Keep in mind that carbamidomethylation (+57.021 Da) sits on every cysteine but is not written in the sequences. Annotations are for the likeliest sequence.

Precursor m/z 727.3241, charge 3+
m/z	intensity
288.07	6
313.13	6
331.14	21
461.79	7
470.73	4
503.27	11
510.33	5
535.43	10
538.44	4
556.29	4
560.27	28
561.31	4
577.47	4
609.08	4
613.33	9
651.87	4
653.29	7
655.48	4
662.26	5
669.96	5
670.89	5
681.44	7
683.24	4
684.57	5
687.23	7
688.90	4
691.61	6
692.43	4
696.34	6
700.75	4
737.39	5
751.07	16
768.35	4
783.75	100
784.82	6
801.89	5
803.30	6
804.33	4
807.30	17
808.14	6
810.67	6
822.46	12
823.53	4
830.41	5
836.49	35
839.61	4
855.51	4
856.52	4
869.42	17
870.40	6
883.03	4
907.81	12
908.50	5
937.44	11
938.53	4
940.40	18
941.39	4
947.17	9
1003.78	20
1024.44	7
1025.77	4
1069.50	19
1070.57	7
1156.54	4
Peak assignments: y(4) = 503.27 | y(5) = 560.27 | y(7) = 822.46 | y(8) = 937.44 | y(9) = 1024.44 | y(10)^2+ = 556.29 | b(5) = 653.29 | b(6) = 768.35 | b(7) = 869.42 | b(8) = 940.40 | b(8)^2+ = 470.73 | b(9) = 1069.50 | b(9)^2+ = 535.43 | b(10) = 1156.54 | b(13)^2+ = 737.39 | b(16)^2+ = 883.03 | b(17)^2+ = 947.17 | b(18)^2+ = 1003.78 | b(11)-H2O^2+ = 613.33 | y(5) M+1 = 561.31 | y(7) M+1 = 823.53 | b(7) M+1 = 870.40 | y(8) M+1 = 938.53 | b(8) M+1 = 941.39 | b(9) M+1 = 1070.57
Rank 1: [-17.0265]-QREQQDTAESSDDFGSQLR
Chance of being right: 99%
Runners-up: nothing close
PTMs: cyclisation to pyroglutamate on the N-terminus; Error: +4.2 ppm; Intensity explained: 39%; Backbone bonds with an ion: 14 of 18; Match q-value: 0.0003; Residues whose order the peaks leave open: Q1-Q5

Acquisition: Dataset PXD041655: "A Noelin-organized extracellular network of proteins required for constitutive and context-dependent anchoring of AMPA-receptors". Species in the dataset: Mus musculus and Rattus norvegicus. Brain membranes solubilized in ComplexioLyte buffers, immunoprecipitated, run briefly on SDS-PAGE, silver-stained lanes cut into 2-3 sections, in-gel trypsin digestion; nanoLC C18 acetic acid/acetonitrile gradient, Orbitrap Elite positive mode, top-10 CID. Sample conditions: method: Orbitrap Elite, nanoLC-MS/MS, CID top-10, positive; genotype: Noelin-1 knockout; treatment: affinity purification with anti-Noelin-1 serum. The digest was prepared with trypsin. Acquired with CID fragmentation. Fragments were measured at unit resolution, so match them within 0.5 m/z.